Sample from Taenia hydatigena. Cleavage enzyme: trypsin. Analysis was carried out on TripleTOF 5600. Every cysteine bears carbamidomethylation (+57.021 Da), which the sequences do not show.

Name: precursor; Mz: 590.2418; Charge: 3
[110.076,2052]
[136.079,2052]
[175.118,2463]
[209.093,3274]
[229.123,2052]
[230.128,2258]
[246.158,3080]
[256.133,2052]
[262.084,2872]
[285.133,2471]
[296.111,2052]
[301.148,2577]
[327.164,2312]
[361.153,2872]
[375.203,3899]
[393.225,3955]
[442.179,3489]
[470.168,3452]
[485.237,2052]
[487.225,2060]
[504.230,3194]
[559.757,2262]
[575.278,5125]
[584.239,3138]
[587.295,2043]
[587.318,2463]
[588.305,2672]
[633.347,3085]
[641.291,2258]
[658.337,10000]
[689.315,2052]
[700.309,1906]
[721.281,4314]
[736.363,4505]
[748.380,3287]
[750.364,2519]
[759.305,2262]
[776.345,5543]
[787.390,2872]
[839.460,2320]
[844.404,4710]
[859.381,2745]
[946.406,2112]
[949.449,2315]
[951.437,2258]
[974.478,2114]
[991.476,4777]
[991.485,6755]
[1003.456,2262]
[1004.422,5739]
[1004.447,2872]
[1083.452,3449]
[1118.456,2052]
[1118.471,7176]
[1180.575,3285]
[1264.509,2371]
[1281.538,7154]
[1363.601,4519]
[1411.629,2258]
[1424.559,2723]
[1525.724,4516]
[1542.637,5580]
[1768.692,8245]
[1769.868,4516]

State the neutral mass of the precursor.
Applying (m/z − 1.00728) × 3 yields 1767.704 Da.

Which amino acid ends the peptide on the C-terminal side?
Arginine, i.e. R.

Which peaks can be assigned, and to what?
175.12 (y1); 246.16 (y2); 393.23 (y3); 587.30 (y5); 658.34 (y6); 787.39 (y7); 844.40 (y8); 1004.45 (y9); 1118.47 (y10); 1281.54 (y11); 721.28 (y12(2+)); 1542.64 (y13); 1264.51 (y11-NH3); 1424.56 (y12-NH3); 209.09 (b2-H2O); 470.17 (b4-H2O); 584.24 (precursor-H2O(3+))

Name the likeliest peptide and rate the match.
EPTCYNCGEAGHFAR
Confidence: very strong, 99%

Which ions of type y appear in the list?
y1, y2, y3, y5, y6, y7, y8, y9, y10, y11, y12 and y13.

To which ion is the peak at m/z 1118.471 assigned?
m/z 1118.471: y10, the last 10 residues (NCGEAGHFAR), charge 1+.